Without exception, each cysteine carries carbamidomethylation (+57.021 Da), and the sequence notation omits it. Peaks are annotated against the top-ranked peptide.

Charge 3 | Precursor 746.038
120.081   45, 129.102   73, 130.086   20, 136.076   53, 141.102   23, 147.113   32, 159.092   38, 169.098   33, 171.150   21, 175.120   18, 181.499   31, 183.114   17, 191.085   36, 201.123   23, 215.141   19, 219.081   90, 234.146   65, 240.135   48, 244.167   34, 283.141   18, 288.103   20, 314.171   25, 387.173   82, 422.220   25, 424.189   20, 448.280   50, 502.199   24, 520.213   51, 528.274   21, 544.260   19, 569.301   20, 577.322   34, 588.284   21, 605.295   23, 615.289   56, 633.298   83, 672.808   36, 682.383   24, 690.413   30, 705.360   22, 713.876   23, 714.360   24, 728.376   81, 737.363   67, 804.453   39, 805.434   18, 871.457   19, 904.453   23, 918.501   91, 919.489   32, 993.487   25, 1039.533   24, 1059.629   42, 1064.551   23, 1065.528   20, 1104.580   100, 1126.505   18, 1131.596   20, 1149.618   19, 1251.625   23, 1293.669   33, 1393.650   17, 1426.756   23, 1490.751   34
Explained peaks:
147.113	y1
234.146	y2
448.280	y4
577.322	y5
690.413	y6
804.453	y7
918.501	y8
1104.580	y9
1251.625	y10
1490.751	y13
219.081	b2
520.213	b5
633.298	b6
129.102	y1-H2O
130.086	y1-NH3
1426.756	y13-CH4SO
737.363	y13-NH3^2+
288.103	b3-H2O
387.173	b4-H2O
502.199	b5-H2O
569.301	b6-CH4SO
615.289	b6-H2O
682.383	b7-CH4SO
728.376	b7-H2O
191.085	a2
141.102	PA-CO internal
169.098	PA internal
215.141	TI internal
240.135	PAA internal
159.092	imm W
ID: M[Oxidation]ASVDIIPAAM[Oxidation]WNNLETISK, moderate; alternatively M[Oxidation]ASVDIIPASMWNNLETISK, very weak
Different peptides fit this precursor.
Measured neutral mass: 2235.092 Da

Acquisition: Source organism: Lathyrus oleraceus. Recorded for this sample: material: chloroplast membrane fraction; extract: sucrose gradient membrane fraction, in-gel tryptic digest. Digestion was done with trypsin. The mass spectrometer was Orbitrap Eclipse.